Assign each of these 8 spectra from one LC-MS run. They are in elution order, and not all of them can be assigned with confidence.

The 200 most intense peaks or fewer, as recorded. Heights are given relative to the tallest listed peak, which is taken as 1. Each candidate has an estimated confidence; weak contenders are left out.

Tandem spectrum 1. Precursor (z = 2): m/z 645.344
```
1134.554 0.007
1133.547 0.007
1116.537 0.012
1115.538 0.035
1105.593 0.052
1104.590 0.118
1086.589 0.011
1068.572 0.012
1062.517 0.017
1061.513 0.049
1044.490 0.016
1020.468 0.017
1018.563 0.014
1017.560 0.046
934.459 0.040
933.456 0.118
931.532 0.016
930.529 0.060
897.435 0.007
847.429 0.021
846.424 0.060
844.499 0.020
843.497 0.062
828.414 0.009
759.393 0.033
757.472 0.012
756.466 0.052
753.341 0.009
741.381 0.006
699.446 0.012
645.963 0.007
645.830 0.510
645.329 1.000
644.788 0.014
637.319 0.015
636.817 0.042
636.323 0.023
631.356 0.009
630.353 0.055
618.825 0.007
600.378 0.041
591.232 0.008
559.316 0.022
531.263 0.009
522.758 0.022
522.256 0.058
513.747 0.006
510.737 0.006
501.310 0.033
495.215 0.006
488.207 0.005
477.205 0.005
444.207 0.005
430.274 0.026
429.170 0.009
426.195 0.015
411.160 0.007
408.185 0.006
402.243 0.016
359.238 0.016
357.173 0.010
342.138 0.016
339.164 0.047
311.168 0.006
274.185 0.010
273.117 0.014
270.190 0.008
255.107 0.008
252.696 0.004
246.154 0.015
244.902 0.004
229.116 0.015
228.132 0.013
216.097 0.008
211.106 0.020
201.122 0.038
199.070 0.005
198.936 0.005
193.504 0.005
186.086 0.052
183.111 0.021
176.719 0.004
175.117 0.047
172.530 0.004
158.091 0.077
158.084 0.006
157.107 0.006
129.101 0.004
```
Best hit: (cam)-GASSSSGVVVQVR
Chance of being right: 70%
Alternatives: nothing close
Peaks accounted for: 175.117 (y1), 274.185 (y2), 402.243 (y3), 501.310 (y4), 600.378 (y5), 699.446 (y6), 756.466 (y7), 843.497 (y8), 930.529 (y9), 1017.560 (y10), 1104.590 (y11), 186.086 (b2), 273.117 (b3), 591.232 (b7), 157.107 (y1-H2O), 1086.589 (y11-H2O), 255.107 (b3-H2O), 342.138 (b4-H2O), 429.170 (b5-H2O), 158.091 (a2), 228.132 (internal VQ), 757.472 (y7 M+1), 844.499 (y8 M+1), 931.532 (y9 M+1), 1018.563 (y10 M+1), 1105.593 (y11 M+1)

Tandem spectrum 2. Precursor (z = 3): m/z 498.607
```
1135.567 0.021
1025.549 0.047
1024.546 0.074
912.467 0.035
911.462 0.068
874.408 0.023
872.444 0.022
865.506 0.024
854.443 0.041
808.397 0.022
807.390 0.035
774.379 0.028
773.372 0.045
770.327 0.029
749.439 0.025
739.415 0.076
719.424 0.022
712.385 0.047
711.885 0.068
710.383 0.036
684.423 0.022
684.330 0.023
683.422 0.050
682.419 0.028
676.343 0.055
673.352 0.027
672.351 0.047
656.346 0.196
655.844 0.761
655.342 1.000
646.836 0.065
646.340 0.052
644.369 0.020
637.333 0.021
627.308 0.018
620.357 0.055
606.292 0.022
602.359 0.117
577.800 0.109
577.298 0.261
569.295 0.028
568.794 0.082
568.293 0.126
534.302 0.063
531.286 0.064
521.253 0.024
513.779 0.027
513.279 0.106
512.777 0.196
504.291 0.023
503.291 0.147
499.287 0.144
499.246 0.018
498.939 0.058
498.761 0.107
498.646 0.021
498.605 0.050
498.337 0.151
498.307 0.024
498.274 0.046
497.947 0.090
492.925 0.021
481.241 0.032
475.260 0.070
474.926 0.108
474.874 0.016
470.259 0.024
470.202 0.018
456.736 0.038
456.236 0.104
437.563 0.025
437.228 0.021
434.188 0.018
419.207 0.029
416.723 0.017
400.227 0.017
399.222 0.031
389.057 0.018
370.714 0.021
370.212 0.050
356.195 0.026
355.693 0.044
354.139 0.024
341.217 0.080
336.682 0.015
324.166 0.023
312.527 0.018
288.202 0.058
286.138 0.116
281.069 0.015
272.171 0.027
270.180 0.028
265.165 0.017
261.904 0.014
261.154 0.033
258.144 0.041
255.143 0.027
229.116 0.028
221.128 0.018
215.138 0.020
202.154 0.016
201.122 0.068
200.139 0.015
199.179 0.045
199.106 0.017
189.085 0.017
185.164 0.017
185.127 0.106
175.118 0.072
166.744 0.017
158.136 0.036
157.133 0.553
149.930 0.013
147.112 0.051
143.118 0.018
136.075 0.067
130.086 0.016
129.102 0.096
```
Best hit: AIK(fo)ELGDHVTNLR
Chance of being right: 90%
Alternatives: nothing close
Peaks accounted for: 175.118 (y1), 288.202 (y2), 503.291 (y4), 602.359 (y5), 739.415 (y6), 370.212 (y6++), 854.443 (y7), 911.462 (y8), 456.236 (y8++), 1024.546 (y9), 512.777 (y9++), 577.298 (y10++), 655.342 (y11++), 437.228 (y11+++), 711.885 (y12++), 474.926 (y12+++), 185.127 (b2), 341.217 (b3), 470.259 (b4), 568.293 (y10-H2O++), 646.340 (y11-H2O++), 646.836 (y11-NH3++), 157.133 (a2), 492.925 (parent-NH3+++), 498.605 (parent+++), 201.122 (internal VT), 258.144 (internal K(fo)E-CO), 270.180 (internal IK(fo)), 286.138 (internal K(fo)E), 399.222 (internal IK(fo)E), 158.136 (a2 M+1), 370.714 (y6++ M+1), 400.227 (internal IK(fo)E M+1), 437.563 (y11+++ M+1), 456.736 (y8++ M+1), 475.260 (y12+++ M+1), 498.939 (parent+++ M+1), 504.291 (y4 M+1), 513.279 (y9++ M+1), 513.779 (y9++ M+2), 568.794 (y10-H2O++ M+1), 569.295 (y10-H2O++ M+2), 577.800 (y10++ M+1), 655.844 (y11++ M+1), 656.346 (y11++ M+2), 712.385 (y12++ M+1), 912.467 (y8 M+1), 1025.549 (y9 M+1)

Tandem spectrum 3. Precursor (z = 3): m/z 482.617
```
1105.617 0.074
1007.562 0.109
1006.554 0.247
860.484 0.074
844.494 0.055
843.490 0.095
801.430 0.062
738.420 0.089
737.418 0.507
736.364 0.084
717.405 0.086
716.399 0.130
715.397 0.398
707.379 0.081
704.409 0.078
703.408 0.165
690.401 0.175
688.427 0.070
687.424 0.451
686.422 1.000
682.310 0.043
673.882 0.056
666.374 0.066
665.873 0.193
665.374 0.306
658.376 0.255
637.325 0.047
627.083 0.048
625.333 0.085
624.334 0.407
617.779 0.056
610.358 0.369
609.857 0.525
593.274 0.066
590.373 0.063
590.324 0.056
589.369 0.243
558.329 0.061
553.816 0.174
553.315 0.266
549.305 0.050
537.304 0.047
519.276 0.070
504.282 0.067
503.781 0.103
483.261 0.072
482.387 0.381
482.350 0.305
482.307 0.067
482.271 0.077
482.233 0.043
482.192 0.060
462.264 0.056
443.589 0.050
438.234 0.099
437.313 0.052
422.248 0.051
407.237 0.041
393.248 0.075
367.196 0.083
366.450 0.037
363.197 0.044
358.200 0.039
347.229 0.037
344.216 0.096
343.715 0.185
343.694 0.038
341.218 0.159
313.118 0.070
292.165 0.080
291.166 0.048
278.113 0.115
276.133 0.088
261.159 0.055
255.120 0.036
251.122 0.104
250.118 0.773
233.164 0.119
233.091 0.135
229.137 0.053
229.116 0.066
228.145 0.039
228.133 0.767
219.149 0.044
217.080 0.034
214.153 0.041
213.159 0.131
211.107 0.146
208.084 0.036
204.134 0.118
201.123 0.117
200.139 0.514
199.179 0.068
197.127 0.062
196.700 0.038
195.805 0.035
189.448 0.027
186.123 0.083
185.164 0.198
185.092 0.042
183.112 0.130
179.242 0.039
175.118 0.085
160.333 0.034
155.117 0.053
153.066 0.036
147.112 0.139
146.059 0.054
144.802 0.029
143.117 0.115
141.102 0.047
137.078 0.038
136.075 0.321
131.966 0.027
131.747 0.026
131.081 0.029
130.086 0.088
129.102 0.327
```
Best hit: VQIVYKPVD(cam)LSK
Chance of being right: 70%
Alternatives: nothing close
Peaks accounted for: 147.112 (y1), 347.229 (y3), 519.276 (y4), 715.397 (y6), 358.200 (y6++), 843.490 (y7), 422.248 (y7++), 1006.554 (y8), 503.781 (y8++), 1105.617 (y9), 553.315 (y9++), 609.857 (y10++), 673.882 (y11++), 228.133 (b2), 341.218 (b3), 129.102 (y1-H2O), 130.086 (y1-NH3), 665.374 (y11-NH3++), 211.107 (b2-NH3), 200.139 (a2), 504.282 (internal QIVY), 136.075 (imm(Y)), 137.078 (imm(Y) M+1), 229.137 (b2 M+1), 553.816 (y9++ M+1), 610.358 (y10++ M+1), 665.873 (y11-NH3++ M+1), 666.374 (y11-NH3++ M+2), 716.399 (y6 M+1), 717.405 (y6 M+2), 844.494 (y7 M+1), 1007.562 (y8 M+1)

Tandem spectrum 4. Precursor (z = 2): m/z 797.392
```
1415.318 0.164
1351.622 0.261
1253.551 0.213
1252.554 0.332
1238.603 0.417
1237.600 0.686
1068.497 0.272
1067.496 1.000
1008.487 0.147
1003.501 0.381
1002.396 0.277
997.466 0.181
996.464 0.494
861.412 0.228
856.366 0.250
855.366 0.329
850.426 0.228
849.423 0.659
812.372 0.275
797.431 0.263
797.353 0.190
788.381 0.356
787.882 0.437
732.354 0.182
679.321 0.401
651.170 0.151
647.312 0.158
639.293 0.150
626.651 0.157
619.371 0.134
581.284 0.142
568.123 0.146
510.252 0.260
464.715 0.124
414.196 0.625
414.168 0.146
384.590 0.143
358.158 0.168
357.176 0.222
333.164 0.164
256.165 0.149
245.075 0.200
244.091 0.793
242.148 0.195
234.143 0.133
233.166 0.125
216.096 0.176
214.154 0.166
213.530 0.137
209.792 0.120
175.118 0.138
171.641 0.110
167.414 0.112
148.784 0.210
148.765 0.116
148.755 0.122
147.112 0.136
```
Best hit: (cam)-ADIGIAM(ox)GISGSDVSK
Chance of being right: 50%
Alternatives: AD(cam)IGIAM(ox)GISGSDVSK (confidence 15%)
Same sequence; the site is what is uncertain.
Peaks accounted for for the first candidate: 147.112 (y1), 234.143 (y2), 679.321 (y7), 849.423 (y9), 996.464 (y10), 1067.496 (y11), 1237.600 (y13), 244.091 (b2), 357.176 (b3), 414.196 (b4), 1003.501 (y11-CH4SO), 216.096 (a2), 242.148 (internal GIA), 850.426 (y9 M+1), 997.466 (y10 M+1), 1068.497 (y11 M+1), 1238.603 (y13 M+1)

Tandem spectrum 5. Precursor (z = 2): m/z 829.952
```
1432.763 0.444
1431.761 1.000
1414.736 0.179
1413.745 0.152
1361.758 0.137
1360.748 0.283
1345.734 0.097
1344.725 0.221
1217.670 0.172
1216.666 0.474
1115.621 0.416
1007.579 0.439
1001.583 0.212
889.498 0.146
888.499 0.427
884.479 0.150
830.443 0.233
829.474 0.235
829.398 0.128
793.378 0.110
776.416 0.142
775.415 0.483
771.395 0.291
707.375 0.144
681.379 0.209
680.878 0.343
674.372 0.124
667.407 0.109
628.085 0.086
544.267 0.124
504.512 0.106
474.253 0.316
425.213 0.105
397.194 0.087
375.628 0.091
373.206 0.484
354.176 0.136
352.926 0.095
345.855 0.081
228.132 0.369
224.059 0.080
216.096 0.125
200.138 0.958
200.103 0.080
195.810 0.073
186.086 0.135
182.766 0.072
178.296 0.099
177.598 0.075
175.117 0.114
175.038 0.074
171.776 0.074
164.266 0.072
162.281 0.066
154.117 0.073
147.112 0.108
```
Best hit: (cam)-GISQTNLITTVTPEK
Chance of being right: 55%
Alternatives: nothing close
Peaks accounted for: 147.112 (y1), 373.206 (y3), 474.253 (y4), 674.372 (y6), 775.415 (y7), 888.499 (y8), 1001.583 (y9), 1115.621 (y10), 1216.666 (y11), 1344.725 (y12), 1431.761 (y13), 228.132 (b2), 544.267 (b5), 771.395 (b7), 884.479 (b8), 1413.745 (y13-H2O), 1414.736 (y13-NH3), 707.375 (y13-H2O++), 425.213 (b4-H2O), 200.138 (a2), 216.096 (internal SQ), 776.416 (y7 M+1), 889.498 (y8 M+1), 1217.670 (y11 M+1), 1345.734 (y12 M+1), 1432.763 (y13 M+1)

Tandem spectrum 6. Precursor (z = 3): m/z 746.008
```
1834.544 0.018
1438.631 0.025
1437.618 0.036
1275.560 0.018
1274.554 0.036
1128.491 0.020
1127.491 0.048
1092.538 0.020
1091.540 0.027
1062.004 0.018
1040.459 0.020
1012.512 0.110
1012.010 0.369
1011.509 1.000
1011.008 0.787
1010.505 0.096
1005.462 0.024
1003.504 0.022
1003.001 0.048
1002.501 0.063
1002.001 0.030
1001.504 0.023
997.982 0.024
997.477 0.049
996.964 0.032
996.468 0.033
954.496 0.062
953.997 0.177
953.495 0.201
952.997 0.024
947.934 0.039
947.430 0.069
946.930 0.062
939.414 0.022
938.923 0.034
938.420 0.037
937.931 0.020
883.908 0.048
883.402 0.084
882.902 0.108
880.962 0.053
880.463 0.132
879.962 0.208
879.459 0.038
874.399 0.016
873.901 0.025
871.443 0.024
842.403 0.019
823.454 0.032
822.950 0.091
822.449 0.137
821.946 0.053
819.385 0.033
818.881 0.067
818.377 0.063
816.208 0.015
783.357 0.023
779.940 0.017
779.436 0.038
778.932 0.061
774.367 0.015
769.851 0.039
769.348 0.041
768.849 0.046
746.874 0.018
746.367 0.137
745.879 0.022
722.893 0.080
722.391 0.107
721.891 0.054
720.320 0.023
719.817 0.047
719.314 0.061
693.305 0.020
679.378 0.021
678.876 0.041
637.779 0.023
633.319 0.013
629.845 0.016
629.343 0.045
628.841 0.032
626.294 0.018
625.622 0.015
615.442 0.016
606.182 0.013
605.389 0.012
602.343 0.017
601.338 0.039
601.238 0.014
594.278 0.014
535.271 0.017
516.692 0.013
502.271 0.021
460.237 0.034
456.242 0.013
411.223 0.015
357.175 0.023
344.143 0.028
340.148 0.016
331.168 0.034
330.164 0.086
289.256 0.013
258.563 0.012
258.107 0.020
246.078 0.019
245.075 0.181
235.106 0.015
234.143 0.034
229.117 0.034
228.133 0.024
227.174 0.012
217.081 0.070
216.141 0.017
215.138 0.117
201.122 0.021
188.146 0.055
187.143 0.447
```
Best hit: DEVQEVVYFSAADH(cam)EPESK
Chance of being right: 60%
Alternatives: DEVQEVVYFSAADHE(cam)PESK (confidence 15%)
Same sequence; the site is what is uncertain.
Peaks accounted for for the first candidate: 234.143 (y2), 460.237 (y4), 783.357 (y6), 1040.459 (y9), 1127.491 (y10), 1274.554 (y11), 637.779 (y11++), 1437.618 (y12), 719.314 (y12++), 768.849 (y13++), 818.377 (y14++), 882.902 (y15++), 946.930 (y16++), 996.468 (y17++), 245.075 (b2), 344.143 (b3), 601.238 (b5), 873.901 (y15-H2O++), 937.931 (y16-H2O++), 938.420 (y16-NH3++), 217.081 (a2), 258.107 (internal AAD), 357.175 (internal EVQ), 456.242 (internal VQEV), 246.078 (b2 M+1), 719.817 (y12++ M+1), 720.320 (y12++ M+2), 769.348 (y13++ M+1), 769.851 (y13++ M+2), 818.881 (y14++ M+1), 819.385 (y14++ M+2), 874.399 (y15-H2O++ M+1), 883.402 (y15++ M+1), 883.908 (y15++ M+2), 938.923 (y16-NH3++ M+1), 947.430 (y16++ M+1), 947.934 (y16++ M+2), 996.964 (y17++ M+1), 1128.491 (y10 M+1), 1275.560 (y11 M+1), 1438.631 (y12 M+1)

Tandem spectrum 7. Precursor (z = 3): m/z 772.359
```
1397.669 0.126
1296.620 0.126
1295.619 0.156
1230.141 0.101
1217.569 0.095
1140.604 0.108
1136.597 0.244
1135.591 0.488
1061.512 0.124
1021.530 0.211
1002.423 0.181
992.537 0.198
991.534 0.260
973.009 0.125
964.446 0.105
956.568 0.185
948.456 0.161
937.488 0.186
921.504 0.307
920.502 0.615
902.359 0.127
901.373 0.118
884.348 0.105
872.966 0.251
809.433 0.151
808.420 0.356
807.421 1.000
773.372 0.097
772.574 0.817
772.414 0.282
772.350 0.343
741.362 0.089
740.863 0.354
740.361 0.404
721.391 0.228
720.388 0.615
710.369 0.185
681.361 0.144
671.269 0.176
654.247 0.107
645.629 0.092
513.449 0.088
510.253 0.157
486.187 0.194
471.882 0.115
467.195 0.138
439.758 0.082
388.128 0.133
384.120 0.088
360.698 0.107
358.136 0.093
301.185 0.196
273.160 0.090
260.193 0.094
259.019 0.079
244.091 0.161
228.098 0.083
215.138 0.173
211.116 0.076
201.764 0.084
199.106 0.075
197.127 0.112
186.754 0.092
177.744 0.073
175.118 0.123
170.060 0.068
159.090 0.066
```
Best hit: (cam)-GENQGQTFTC(cam)GSALSPITDFK
Chance of being right: 60%
Alternatives: GE(cam)NQGQTFTC(cam)GSALSPITDFK (confidence 10%)
Same sequence; the site is what is uncertain.
Peaks accounted for for the first candidate: 510.253 (y4), 720.388 (y6), 360.698 (y6++), 807.421 (y7), 920.502 (y8), 991.534 (y9), 1135.591 (y11), 1295.619 (y12), 244.091 (b2), 358.136 (b3), 486.187 (b4), 671.269 (b6), 654.247 (b6-NH3), 901.373 (b8-H2O), 902.359 (b8-NH3), 1002.423 (b9-H2O), 772.350 (parent+++), 197.127 (internal IT-H2O), 215.138 (internal IT), 721.391 (y6 M+1), 808.420 (y7 M+1), 921.504 (y8 M+1), 992.537 (y9 M+1), 1136.597 (y11 M+1), 1296.620 (y12 M+1)

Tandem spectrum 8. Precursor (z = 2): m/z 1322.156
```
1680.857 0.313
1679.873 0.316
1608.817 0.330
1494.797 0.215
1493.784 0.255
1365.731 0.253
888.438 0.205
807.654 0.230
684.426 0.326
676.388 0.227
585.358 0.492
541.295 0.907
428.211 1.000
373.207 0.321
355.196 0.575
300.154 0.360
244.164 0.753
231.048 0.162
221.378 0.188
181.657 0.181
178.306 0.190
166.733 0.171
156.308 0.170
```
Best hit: (cam)-LEQLFEM(ox)ADQYQYQVVLVEPK
Chance of being right: 70%
Alternatives: nothing close
Peaks accounted for: 244.164 (y2), 373.207 (y3), 585.358 (y5), 684.426 (y6), 1365.731 (y11), 1493.784 (y12), 1608.817 (y13), 1679.873 (y14), 300.154 (b2), 428.211 (b3), 541.295 (b4), 355.196 (y3-H2O), 1494.797 (y12 M+1)

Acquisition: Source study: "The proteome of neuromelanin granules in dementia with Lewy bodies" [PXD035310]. Origin (species): Homo sapiens. Proteins were proteolysed with trypsin. Spectra were recorded on Orbitrap Fusion Lumos using HCD fragmentation.